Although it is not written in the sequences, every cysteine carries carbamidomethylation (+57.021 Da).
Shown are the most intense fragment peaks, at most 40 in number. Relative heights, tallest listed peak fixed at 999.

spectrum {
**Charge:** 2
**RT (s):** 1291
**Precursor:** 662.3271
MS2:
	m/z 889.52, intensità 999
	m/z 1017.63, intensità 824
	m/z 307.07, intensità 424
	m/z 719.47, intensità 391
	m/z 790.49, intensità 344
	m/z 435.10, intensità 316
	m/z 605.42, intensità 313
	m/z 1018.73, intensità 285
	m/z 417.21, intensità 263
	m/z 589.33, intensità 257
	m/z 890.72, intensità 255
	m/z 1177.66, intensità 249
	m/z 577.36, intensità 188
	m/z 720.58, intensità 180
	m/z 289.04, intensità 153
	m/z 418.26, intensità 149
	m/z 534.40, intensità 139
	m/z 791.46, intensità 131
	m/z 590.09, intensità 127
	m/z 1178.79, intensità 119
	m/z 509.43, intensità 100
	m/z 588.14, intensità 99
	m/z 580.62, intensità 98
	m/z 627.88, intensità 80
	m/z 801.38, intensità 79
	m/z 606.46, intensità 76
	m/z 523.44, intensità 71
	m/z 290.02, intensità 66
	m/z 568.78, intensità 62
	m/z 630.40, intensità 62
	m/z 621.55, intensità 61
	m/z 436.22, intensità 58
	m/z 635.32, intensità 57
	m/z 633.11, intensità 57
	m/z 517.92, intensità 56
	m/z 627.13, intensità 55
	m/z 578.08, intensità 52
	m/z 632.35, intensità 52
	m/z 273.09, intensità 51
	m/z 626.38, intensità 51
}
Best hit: AVAGSHPVAVQCQ
Match probability: 0.99
Mods: only the fixed ones | Monoisotopic mass: 1322.6401 Da | Precursor mass error: -0.4 ppm | Bonds covered: 8 of 12 | Protein: Zona pellucida sperm-binding protein 3 (ZP3, P79762) | Termini: one end was not made by the enzyme | Order taken from the database: A3-H6, P7-V8
Fragment assignments: y2-H2O at 289.04, y2 at 307.07, y3-H2O at 417.21, y3 at 435.10, y3 iso1 at 436.22, b11²⁺ at 509.43, b6 at 523.44, y4 at 534.40, y11²⁺ at 577.36, b12²⁺ at 589.33, y5 at 605.42, y5 iso1 at 606.46, y12²⁺ at 627.13, b8 at 719.47, b8 iso1 at 720.58, b9 at 790.49, b9 iso1 at 791.46, y7 at 801.38, b10 at 889.52, b10 iso1 at 890.72, b11 at 1017.63, b11 iso1 at 1018.73, b12 at 1177.66, b12 iso1 at 1178.79

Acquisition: Taxonomy: Gallus gallus. Conditions of this sample: strain: Lohmann Tradition laying hens; material: egg vitelline membrane; time: 28 days storage; treatment: storage at 20 °C. The digesting enzyme was trypsin. Acquired on LTQ Orbitrap Velos. Expect fragment mass errors of up to 0.5 m/z.